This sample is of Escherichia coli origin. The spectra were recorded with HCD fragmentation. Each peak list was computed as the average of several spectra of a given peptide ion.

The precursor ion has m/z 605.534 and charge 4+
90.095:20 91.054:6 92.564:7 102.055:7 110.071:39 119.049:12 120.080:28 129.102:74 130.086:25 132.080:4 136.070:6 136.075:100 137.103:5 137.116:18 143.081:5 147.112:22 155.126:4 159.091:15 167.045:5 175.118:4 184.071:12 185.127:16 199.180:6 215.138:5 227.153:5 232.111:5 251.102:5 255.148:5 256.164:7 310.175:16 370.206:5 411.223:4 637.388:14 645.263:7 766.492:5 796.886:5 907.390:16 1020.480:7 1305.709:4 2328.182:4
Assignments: [(102.06, "E immonium"), (129.10, "y1-H2O+"), (130.09, "y1-NH3+"), (136.08, "Y immonium"), (147.11, "y1+"), (310.18, "y2+"), (411.22, "y3+"), (637.39, "y5+")]
Assignment: NNETTSCKYDYDGYKILTYK
Conf.: tentative, 60%
Competing matches: -